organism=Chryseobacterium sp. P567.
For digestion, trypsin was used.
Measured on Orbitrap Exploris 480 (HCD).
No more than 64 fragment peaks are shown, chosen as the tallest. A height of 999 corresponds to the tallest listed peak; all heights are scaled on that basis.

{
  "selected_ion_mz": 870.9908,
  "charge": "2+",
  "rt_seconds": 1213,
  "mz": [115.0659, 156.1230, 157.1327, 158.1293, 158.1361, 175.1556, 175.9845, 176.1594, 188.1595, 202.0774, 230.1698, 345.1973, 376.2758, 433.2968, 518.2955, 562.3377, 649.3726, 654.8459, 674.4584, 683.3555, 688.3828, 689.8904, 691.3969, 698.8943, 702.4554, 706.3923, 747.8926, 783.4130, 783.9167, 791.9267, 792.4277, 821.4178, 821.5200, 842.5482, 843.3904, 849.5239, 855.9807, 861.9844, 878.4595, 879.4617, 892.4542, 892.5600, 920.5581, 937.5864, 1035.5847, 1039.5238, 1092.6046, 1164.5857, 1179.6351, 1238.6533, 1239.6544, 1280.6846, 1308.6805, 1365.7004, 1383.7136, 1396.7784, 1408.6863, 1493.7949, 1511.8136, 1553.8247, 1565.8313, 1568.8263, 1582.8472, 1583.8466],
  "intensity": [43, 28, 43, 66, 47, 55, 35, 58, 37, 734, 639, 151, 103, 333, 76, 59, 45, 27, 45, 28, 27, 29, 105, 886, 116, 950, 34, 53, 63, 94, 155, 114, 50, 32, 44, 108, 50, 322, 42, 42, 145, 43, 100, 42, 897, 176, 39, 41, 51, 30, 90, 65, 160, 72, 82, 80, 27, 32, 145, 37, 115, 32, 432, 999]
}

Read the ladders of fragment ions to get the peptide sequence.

Precursor m/z 870.9908 at 2+ works out to 1739.967 Da neutral mass.

y series, read from the C-terminus, starting from water plus a proton (19.018):
y1 376.2758: +357.2580 = K(+229.16)
y2 433.2968: +57.0210 = G
y3 562.3377: +129.0409 = E
y4 649.3726: +87.0349 = S
y5 706.3923: +57.0197 = G
y6 821.4178: +115.0255 = D
y7 892.4542: +71.0364 = A
y8 1039.5238: +147.0696 = F
y9 1396.7784: +357.2546 = K(+229.16)
The whole peptide (MH+) lies 344.20 above the last y ion, matching D with the terminal +229.16

From the N-terminus, the b series, with one proton (1.007) as its origin:
b1 345.1973: +344.1900 = D with the terminal +229.16
b2 702.4554: +357.2581 = K(+229.16)
b3 849.5239: +147.0685 = F
b4 920.5581: +71.0342 = A
b5 1035.5847: +115.0266 = D
b6 1092.6046: +57.0199 = G
b7 1179.6351: +87.0305 = S
b8 1308.6805: +129.0454 = E
b9 1365.7004: +57.0199 = G
Subtracting water and the last b ion from MH+: 357.26 = K(+229.16)

Result: (tmt)-DK(tmt)FADGSEGK(tmt), 1739.966 Da (calculated).

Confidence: 99%
Peak assignments:
- 706.3923: y5
- 1035.5847: b5
- 698.8943: y9²⁺
- 230.1698: whole tag
- 433.2968: y2
- 861.9844: prec-H2O²⁺
- 1039.5238: y8
- 1308.6805: b8
- 345.1973: b1
- 892.4542: y7
- 702.4554: b2
- 821.4178: y6
- 849.5239: b3
- 691.3969: int. K(tmt)FAD
- 376.2758: y1
- 920.5581: b4
- 1396.7784: y9
- 518.2955: b5²⁺
- 1365.7004: b9
- 1280.6846: a8
- 562.3377: y3
- 1179.6351: b7
- 821.5200: a3
- 674.4584: a2
- 649.3726: y4
- 892.5600: a4
- 1092.6046: b6
- 689.8904: y9-H2O²⁺
- 683.3555: b9²⁺
- 688.3828: y5-H2O
- 654.8459: b8²⁺